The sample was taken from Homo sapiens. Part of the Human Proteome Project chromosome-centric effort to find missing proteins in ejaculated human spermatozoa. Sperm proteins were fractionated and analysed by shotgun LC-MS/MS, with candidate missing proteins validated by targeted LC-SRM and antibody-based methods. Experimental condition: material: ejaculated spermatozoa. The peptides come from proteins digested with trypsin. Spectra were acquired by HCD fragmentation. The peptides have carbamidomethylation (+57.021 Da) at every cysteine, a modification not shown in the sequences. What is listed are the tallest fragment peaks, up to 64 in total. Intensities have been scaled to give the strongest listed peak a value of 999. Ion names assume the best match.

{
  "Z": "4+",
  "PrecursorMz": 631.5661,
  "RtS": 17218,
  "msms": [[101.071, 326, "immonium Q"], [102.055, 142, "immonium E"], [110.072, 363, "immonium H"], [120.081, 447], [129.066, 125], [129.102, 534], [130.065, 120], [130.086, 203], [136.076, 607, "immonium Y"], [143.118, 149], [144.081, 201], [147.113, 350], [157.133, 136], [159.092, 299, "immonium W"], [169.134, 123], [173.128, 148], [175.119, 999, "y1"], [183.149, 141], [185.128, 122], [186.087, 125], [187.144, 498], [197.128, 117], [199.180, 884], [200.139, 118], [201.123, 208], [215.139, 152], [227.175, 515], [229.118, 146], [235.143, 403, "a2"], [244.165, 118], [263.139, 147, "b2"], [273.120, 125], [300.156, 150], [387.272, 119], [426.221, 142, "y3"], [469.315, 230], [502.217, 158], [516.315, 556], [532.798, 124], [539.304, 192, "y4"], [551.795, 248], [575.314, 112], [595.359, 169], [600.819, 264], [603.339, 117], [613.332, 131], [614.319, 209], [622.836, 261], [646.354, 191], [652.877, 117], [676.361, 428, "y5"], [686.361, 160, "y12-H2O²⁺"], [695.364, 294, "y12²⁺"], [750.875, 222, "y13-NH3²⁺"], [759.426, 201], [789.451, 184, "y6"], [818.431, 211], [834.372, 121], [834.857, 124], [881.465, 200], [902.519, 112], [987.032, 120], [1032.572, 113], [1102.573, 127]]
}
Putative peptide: YVGTWVN(deam)GQQEGTAELIHLNHR [moderate] / YVGTWVNGQQ(deam)EGTAELIHLNHR [very weak] / YVGTWVNGQ(deam)QEGTAELIHLNHR [very weak]
Protein: Radial spoke head 1 homolog (RSPH1, Q8WYR4)
Organism: Homo sapiens